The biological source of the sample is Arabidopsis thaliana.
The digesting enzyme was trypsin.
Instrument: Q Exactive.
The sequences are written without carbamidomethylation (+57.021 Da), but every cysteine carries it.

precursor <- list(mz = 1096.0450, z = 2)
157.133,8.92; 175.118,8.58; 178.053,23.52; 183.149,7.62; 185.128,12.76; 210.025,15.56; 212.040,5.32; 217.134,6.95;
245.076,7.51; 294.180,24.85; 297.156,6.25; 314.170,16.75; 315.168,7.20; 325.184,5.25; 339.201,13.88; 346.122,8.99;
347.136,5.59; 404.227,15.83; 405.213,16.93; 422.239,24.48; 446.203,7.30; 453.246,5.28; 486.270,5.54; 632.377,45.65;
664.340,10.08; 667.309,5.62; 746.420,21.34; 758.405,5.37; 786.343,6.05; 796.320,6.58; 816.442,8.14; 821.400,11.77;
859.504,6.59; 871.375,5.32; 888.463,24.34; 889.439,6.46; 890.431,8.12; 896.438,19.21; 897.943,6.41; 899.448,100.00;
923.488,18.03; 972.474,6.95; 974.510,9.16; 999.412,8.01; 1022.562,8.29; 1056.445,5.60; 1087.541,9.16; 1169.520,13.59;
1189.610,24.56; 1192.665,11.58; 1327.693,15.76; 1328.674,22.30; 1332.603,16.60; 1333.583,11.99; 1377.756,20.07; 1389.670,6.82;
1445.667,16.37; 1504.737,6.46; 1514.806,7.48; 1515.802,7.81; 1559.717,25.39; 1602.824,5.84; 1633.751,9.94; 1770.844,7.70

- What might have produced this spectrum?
  1. DETPFSHGQGLYINPIQFK: very high, 99%

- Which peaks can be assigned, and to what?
  632.377 = y5; 1559.717 = b14; 294.180 = y2; 422.239 = y3; 746.420 = y6; 1377.756 = y12; 923.488 = y16²⁺; 405.213 = y3-NH3; 1332.603 = b12; 1445.667 = b13; 404.227 = y3-H2O; 339.201 = int. PIQ; 1169.520 = b11; 1192.665 = y10; 1087.541 = precursor-NH3²⁺; 346.122 = b3; 1022.562 = y8; 999.412 = b9; 1515.802 = y13 13C; 245.076 = b2; 1514.806 = y13; 859.504 = y7; 796.320 = b7-H2O; 1056.445 = b10; 486.270 = int. PIQF; 453.246 = int. NPIQ; 325.184 = int. INP

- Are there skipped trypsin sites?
  Zero.

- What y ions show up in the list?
  y2, y3, y5, y6, y7, y8, y10, y12, y13 and y16.